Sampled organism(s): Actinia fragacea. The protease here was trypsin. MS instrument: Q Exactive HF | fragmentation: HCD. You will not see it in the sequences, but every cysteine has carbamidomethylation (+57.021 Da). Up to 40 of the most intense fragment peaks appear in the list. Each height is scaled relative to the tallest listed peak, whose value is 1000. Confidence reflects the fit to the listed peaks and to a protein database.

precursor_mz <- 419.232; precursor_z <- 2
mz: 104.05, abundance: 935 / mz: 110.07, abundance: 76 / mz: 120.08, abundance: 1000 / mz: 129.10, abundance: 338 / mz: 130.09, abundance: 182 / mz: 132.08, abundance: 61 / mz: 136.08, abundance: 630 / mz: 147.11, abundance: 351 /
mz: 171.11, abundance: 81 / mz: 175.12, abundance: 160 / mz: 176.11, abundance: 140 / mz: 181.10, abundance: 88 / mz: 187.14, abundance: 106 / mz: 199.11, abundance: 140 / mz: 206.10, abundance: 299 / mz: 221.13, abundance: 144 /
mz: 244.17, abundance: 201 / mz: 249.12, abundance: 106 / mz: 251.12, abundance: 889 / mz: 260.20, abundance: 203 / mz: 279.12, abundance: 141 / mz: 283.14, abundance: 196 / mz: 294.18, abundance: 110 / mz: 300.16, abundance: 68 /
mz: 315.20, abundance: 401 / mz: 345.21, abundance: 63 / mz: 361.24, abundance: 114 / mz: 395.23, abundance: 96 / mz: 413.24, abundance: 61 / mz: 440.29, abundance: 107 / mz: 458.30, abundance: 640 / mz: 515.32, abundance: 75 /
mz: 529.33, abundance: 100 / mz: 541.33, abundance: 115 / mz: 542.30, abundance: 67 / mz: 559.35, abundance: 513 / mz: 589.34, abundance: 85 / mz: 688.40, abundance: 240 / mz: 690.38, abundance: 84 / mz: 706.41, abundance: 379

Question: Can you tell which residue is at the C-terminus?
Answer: Lysine (K)

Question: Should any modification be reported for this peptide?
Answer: No modification to report.

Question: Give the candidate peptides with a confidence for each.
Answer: {"MFTPTLK": 0.99}

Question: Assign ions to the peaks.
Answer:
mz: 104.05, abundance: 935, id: immonium M / mz: 110.07, abundance: 76, id: ? / mz: 120.08, abundance: 1000, id: immonium F / mz: 129.10, abundance: 338, id: y1-H2O / mz: 130.09, abundance: 182, id: y1-NH3 / mz: 132.08, abundance: 61, id: ? / mz: 136.08, abundance: 630, id: ? / mz: 147.11, abundance: 351, id: y1 /
mz: 171.11, abundance: 81, id: int. TP-CO / mz: 175.12, abundance: 160, id: ? / mz: 176.11, abundance: 140, id: ? / mz: 181.10, abundance: 88, id: int. TP-H2O / mz: 187.14, abundance: 106, id: ? / mz: 199.11, abundance: 140, id: int. TP / mz: 206.10, abundance: 299, id: ? / mz: 221.13, abundance: 144, id: int. FT-CO /
mz: 244.17, abundance: 201, id: ? / mz: 249.12, abundance: 106, id: int. FT / mz: 251.12, abundance: 889, id: a2 / mz: 260.20, abundance: 203, id: y2 / mz: 279.12, abundance: 141, id: b2 / mz: 283.14, abundance: 196, id: ? / mz: 294.18, abundance: 110, id: ? / mz: 300.16, abundance: 68, id: int. TPT /
mz: 315.20, abundance: 401, id: ? / mz: 345.21, abundance: 63, id: ? / mz: 361.24, abundance: 114, id: y3 / mz: 395.23, abundance: 96, id: ? / mz: 413.24, abundance: 61, id: int. TPTL / mz: 440.29, abundance: 107, id: y4-H2O / mz: 458.30, abundance: 640, id: y4 / mz: 515.32, abundance: 75, id: ? /
mz: 529.33, abundance: 100, id: ? / mz: 541.33, abundance: 115, id: y5-H2O / mz: 542.30, abundance: 67, id: ? / mz: 559.35, abundance: 513, id: y5 / mz: 589.34, abundance: 85, id: ? / mz: 688.40, abundance: 240, id: y6-H2O / mz: 690.38, abundance: 84, id: ? / mz: 706.41, abundance: 379, id: y6

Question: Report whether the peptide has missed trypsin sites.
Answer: It has none.

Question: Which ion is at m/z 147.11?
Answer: At m/z 147.11: y1, corresponding to the last residue (K), charge 1+.